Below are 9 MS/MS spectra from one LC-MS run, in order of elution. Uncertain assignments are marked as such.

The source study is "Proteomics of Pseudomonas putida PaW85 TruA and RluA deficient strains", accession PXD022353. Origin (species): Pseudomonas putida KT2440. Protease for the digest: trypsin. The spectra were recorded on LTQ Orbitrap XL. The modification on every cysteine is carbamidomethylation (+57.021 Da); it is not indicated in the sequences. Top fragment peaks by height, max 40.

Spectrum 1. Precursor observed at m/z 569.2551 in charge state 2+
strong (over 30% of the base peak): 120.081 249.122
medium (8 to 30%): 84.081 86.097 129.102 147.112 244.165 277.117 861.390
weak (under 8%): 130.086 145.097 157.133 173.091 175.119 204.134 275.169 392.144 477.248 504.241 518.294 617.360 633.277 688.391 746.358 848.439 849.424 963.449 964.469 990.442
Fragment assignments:
mz,ion
147.11,y1+ +K
275.17,y2+ +Q
504.24,y4+ +ND
633.28,y5+ +E
746.36,y6+ +L
861.39,y7+ +D
990.44,y8+ +E
277.12,b2+ +FE
392.14,b3+ +D
129.10,y1-H2O+
130.09,y1-NH3+
249.12,a2+
84.08,imm(K-NH3)
86.10,imm(L/I)
120.08,imm(F)
Possible identities:
- FEDLENDQK (almost certain, 99%)
Probable co-eluting peptide: ATDCAVETIR, 2+, precursor 568.27. Ions: b2+ 173.09, y1+ 175.12, y4+ 518.29, y5+ 617.36, y6+ 688.39, y8+ 963.45

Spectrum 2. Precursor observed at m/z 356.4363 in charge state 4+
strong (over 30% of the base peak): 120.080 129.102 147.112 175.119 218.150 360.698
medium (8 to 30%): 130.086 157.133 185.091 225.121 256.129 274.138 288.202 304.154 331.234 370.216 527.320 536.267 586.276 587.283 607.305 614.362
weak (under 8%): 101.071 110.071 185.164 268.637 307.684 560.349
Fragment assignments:
mz,ion
175.12,y1+ +R
225.12,y3++ +HH
536.27,y4+ +S
268.64,y4++
607.31,y5+ +A
304.15,y5++
360.70,y6++ +L
274.14,b3+ +TTA
185.09,b2-H2O+
256.13,b3-H2O+
101.07,imm(Q)
110.07,imm(H)
Possible identities:
- TTAMQAVLASHHR (almost certain, 99%)

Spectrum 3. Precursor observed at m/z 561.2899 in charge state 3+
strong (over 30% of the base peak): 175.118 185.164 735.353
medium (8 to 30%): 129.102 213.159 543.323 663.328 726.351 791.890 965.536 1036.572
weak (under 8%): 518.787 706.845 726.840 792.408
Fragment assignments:
mz,ion
175.12,y1+ +R
965.54,y8+
1036.57,y9+ +A
518.79,y9++
663.33,y11++ +CE
706.85,y12++ +S
735.35,y13++ +G
791.89,y14++ +I
213.16,b2+ +VI
726.35,y13-H2O++
726.84,y13-NH3++
185.16,a2+
Possible identities:
- VIGSCEAGTKEIVYR (almost certain, 99%)

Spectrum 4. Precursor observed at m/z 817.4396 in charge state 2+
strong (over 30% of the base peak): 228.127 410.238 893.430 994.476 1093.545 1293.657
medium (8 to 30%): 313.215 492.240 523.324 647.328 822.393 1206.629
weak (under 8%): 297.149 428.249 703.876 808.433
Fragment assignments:
mz,ion
492.24,y4+
822.39,y7+ +SKD
893.43,y8+ +A
994.48,y9+ +T
1093.55,y10+ +V
1206.63,y11+ +I
1293.66,y12+ +S
647.33,y12++
703.88,y13++ +L
428.25,b5+
410.24,b5-H2O+
523.32,b6-H2O+
808.43,parent-H2O++
Possible identities:
- VGALSIVTASKDESTR (almost certain, 99%)

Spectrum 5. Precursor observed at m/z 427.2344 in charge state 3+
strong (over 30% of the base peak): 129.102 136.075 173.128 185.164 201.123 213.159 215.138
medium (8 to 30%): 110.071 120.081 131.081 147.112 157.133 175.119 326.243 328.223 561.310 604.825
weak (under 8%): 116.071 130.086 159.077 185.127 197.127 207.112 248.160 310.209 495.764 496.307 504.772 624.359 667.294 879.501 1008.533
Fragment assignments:
mz,ion
147.11,y1+ +K
248.16,y2+ +T
879.50,y7+
1008.53,y8+ +E
504.77,y8++
561.31,y9++ +L
604.83,y10++ +S
159.08,b2+ +AS
129.10,y1-H2O+
130.09,y1-NH3+
116.07,y2-NH3++
495.76,y8-H2O++
131.08,a2+
120.08,imm(F)
Possible identities:
- ASLEDFKQITK (almost certain, 99%)

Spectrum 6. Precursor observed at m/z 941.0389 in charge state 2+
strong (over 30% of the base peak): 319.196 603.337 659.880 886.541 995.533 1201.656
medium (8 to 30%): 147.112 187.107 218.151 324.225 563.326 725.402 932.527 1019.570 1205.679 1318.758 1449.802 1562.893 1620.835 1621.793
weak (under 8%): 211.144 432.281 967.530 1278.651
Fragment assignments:
mz,ion
147.11,y1+ +K
218.15,y2+ +A
319.20,y3+ +T
432.28,y4+ +L
563.33,y5+ +M
886.54,y8+ +PII
995.53,b8+
1205.68,b10+ +PI
603.34,b10++
1318.76,b11+ +I
659.88,b11++
1449.80,b12+ +M
725.40,b12++
1562.89,b13+ +L
932.53,parent-NH3++
211.14,internal IP
324.23,internal IPI
Possible identities:
- LRQQNNQIPIIMLTAK (highly likely, 90%)

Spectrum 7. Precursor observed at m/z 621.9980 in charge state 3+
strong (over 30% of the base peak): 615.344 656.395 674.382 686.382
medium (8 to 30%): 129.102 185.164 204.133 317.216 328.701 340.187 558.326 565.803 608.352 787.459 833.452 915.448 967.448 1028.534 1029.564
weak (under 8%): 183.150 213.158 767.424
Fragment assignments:
mz,ion
204.13,y2+ +GK
317.22,y3+ +I
656.40,y6+ +PLE
328.70,y6++
967.45,b11+
129.10,y1-H2O+
767.42,y7-NH3+
340.19,internal PLE
Possible identities:
- GTGPNAPISGDLQPLEIGK (about even, 60%)
- something unlisted (about even, 40%)

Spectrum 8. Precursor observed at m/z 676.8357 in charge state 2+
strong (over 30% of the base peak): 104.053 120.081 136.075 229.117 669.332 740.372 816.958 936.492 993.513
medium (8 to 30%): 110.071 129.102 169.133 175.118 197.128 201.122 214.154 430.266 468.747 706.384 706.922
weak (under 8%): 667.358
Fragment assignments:
mz,ion
175.12,y1+ +R
669.33,y5+
740.37,y6+ +A
936.49,y8+ +PV
468.75,y8++
993.51,y9+ +G
229.12,b2+ +LD
201.12,a2+
169.13,internal PV-CO
197.13,internal PV
104.05,imm(M)
120.08,imm(F)
136.08,imm(Y)
Possible identities:
- LDMGPVAPYFSR (almost certain, 99%)

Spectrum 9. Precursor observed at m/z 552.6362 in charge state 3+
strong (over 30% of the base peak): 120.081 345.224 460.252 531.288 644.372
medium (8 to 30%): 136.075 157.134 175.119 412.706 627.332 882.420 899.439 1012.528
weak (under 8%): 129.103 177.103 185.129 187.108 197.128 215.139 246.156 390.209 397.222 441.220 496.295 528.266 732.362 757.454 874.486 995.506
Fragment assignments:
mz,ion
175.12,y1+ +R
246.16,y2+ +A
345.22,y3+ +V
460.25,y4+ +D
531.29,y5+ +A
644.37,y6+ +L
757.45,y7+ +L
528.27,b4+
627.33,b5+ +V
899.44,b8+ +NTG
1012.53,b9+ +L
882.42,b8-NH3+
995.51,b9-NH3+
157.13,internal LA-CO
185.13,internal LA
397.22,internal PLW
496.30,internal PLWV
Possible identities:
- MPLWVNTGLLADVAR (almost certain, 99%)